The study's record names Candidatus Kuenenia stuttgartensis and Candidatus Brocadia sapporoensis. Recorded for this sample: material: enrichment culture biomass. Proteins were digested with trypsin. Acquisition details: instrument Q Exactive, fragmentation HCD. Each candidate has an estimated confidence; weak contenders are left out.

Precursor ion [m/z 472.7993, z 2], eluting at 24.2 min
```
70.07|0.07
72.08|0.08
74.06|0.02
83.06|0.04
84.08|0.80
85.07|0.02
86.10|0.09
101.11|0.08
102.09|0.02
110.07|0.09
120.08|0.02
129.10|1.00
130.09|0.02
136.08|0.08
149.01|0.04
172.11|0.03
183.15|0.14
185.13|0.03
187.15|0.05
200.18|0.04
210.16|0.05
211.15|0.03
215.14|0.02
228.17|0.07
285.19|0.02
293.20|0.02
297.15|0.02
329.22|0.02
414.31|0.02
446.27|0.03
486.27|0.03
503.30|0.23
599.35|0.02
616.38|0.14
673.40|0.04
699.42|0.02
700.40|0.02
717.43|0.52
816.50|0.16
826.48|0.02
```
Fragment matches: 446.27 [y4], 503.30 [y5 +G], 616.38 [y6 +L], 717.43 [y7 +T], 816.50 [y8 +V], 228.17 [b2 +KV], 329.22 [b3 +T], 172.11 [y1-17], 285.19 [y2-17], 486.27 [y5-17], 599.35 [y6-17], 699.42 [y7-18], 700.40 [y7-17], 210.16 [b2-18], 211.15 [b2-17], 101.11 [a1], 200.18 [a2], 72.08 [V immonium], 74.06 [T immonium], 84.08 [K-17 immonium], 86.10 [L/I immonium]
Peptide call: KVTLGGSIR(+14.02)
ID confidence: 90%
Molecular formula: C41H77N13O12; Error: +2.7 ppm; Explained intensity: 59%; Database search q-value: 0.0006; Order taken from the database: G6-R9